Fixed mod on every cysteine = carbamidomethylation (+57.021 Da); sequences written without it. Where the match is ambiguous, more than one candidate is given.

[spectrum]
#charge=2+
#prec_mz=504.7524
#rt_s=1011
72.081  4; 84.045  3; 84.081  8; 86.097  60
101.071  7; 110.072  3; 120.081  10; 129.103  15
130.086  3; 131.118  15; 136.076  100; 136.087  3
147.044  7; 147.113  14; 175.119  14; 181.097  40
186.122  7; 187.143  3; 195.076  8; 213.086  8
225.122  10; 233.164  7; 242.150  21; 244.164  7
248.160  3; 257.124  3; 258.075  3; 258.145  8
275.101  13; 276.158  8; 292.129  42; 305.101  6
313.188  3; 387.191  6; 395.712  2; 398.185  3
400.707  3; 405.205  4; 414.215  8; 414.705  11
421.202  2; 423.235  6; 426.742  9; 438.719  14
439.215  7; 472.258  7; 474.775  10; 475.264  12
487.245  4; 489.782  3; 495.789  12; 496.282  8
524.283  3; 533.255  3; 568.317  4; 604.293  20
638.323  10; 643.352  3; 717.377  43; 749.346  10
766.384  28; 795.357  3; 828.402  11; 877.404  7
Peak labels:
y1 147.113
y2 276.158
y4 533.255
y5 604.293
y6 717.377
b2 292.129
y1-H2O 129.103
y1-NH3 130.086
y2-H2O 258.145
y3-H2O 387.191
y7-NH3 828.402
y7-H2O^2+ 414.215
y7-NH3^2+ 414.705
b2-NH3 275.101
QL internal 242.150
QLA internal 313.188
imm. E-H2O 84.045
imm. K-NH3 84.081
imm. L/I 86.097
imm. Q 101.071
imm. Y 136.076
Assignment: YQLAQEEK
Posterior probability: 99%
PTMs: none
Molecular formula: C44H69N11O16
Backbone bonds with an ion: 5 of 7
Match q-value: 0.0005
Protein: Myosin heavy chain, non-muscle (PSYICH_LOCUS2261, A0A9P0CKH4)
Location: 891-898
Species: Psylliodes chrysocephalus

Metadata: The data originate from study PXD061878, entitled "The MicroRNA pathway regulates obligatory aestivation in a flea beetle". In terms of species, the sample is from Psylliodes chrysocephalus. The digest was prepared with trypsin. The fragmentation method was HCD, and the measurements were made on Q Exactive.